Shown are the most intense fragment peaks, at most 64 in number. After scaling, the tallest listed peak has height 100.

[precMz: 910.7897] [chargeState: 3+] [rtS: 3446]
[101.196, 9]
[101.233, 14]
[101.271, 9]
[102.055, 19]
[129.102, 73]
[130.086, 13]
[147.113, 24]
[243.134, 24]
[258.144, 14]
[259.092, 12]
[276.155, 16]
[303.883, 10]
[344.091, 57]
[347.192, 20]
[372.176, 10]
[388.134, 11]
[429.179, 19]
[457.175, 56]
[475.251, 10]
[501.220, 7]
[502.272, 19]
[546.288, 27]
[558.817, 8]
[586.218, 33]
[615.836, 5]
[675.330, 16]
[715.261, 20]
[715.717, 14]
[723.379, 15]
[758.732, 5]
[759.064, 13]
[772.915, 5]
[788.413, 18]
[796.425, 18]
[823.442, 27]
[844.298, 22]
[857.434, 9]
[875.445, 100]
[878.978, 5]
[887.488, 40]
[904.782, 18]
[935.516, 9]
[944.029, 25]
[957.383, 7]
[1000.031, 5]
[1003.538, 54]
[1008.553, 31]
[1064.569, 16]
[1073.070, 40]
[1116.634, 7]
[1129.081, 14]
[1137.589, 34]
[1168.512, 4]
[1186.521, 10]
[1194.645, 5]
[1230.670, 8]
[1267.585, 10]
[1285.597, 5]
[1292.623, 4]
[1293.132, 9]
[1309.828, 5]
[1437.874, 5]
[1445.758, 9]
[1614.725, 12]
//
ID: C(+39.99)AELEEELKTVTNNLKSLEAQAEK
Probability correct: 70%
Alternative assignments: other (prob. 30%)
Precursor neutral mass: 2729.347 Da
Labelled peaks:
mz,ion
102.055,imm. E
129.102,y1-H2O
130.086,y1-NH3
147.113,y1
243.134,internal EL
258.144,y2-H2O
259.092,internal EE
276.155,y2
344.091,b3
347.192,y3
372.176,internal ELE
388.134,internal EEE
429.179,a4
457.175,b4
475.251,y4
501.220,internal ELEE
502.272,y9^2
546.288,y5
558.817,y10^2
586.218,b5
615.836,y11^2
675.330,y6
715.261,b6
723.379,y13^2
772.915,y14^2
788.413,y7
796.425,y21^3
823.442,y15^2
844.298,b7
857.434,y8-H2O
875.445,y8
878.978,y16-NH3^2
887.488,y16^2
904.782,precursor-H2O^3
935.516,y17-NH3^2
944.029,y17^2
957.383,b8
1000.031,y18-NH3^2
1003.538,y9
1008.553,y18^2
1064.569,y19-NH3^2
1073.070,y19^2
1116.634,y10
1129.081,y20-NH3^2
1137.589,y20^2
1168.512,b10-H2O
1186.521,b10
1230.670,y11
1267.585,b11-H2O
1285.597,b11
1292.623,b23^2
1293.132,b23^2 M+1
1445.758,y13
1614.725,b14

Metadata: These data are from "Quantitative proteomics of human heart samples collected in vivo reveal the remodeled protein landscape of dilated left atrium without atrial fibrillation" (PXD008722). The origin of the sample is Homo sapiens. Experimental condition: material: right atrium biopsy; clinical group: mitral valve regurgitation; fraction: 7. Enzymatic digestion was performed using trypsin. Instrument: Q Exactive; fragmentation: HCD.